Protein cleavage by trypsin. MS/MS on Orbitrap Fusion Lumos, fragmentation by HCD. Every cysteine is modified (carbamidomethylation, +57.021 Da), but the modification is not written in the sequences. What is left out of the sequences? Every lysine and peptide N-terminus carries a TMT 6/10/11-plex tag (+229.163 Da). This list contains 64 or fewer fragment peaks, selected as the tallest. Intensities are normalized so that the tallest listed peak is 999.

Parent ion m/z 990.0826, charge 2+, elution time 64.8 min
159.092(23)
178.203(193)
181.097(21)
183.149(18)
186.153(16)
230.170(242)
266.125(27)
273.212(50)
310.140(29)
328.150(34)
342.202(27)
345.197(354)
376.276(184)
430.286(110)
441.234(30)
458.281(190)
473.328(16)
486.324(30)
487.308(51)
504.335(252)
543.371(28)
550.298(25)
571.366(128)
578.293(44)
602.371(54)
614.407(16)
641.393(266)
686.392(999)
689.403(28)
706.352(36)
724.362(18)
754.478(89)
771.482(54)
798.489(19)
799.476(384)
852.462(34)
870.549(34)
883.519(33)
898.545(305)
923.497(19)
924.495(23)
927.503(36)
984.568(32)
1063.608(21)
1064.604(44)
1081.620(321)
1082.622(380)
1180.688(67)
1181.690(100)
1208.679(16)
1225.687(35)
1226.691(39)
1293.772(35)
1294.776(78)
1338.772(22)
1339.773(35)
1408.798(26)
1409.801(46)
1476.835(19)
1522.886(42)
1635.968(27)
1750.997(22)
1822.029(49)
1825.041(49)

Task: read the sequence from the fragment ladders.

Neutral precursor mass: 1978.151 Da, from m/z 990.0826 at charge 2+.

Series: y; read from: C-terminus; start: water plus a proton (19.018):
y1 376.276: +357.258 = K(+229.16)
y2 504.335: +128.059 = Q
y3 641.393: +137.058 = H
y4 754.478: +113.085 = L/I
y5 883.519: +129.041 = E
y6 984.568: +101.049 = T
y7 1081.620: +97.052 = P
y8 1180.688: +99.068 = V
y9 1293.772: +113.084 = L/I
y10 1408.798: +115.026 = D
The last y ion falls 570.36 short of MH+, which corresponds to an unassigned stretch

b ions: N-terminus first, starting mass one proton (1.007):
b1 345.197: +344.190 = D with the terminal +229.16
b2 458.281: +113.084 = L/I
b3 571.366: +113.085 = L/I
b4 686.392: +115.026 = D
b5 799.476: +113.084 = L/I
b6 898.545: +99.069 = V
b? 1225.687: +327.142 = an unassigned stretch
b? 1338.772: +113.085 = L/I
From the last b ion to the whole peptide (MH+, less water): 622.38 = an unassigned stretch

Match: DILDIVPTEIHQK, calculated mass 1978.150 Da. These steps cannot tell L from I.

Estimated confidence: 0.99
Peak labels:
* 376.276 = y1
* 504.335 = y2
* 641.393 = y3
* 754.478 = y4
* 883.519 = y5
* 984.568 = y6
* 1081.620 = y7
* 1180.688 = y8
* 1293.772 = y9
* 1408.798 = y10
* 345.197 = b1
* 458.281 = b2
* 571.366 = b3
* 686.392 = b4
* 799.476 = b5
* 898.545 = b6
* 1225.687 = b9
* 1338.772 = b10
* 486.324 = y2-18
* 487.308 = y2-17
* 1063.608 = y7-18
* 430.286 = a2
* 543.371 = a3
* 771.482 = a5
* 870.549 = a6
* 266.125 = int HQ
* 310.140 = int PTE-18
* 328.150 = int PTE
* 342.202 = int ILD
* 441.234 = int PTEI
* 578.293 = int PTEIH
* 706.352 = int PTEIHQ
* 230.170 = tag ion
* 1082.622 = y7 13C
* 1226.691 = b9 13C
* 1339.773 = b10 13C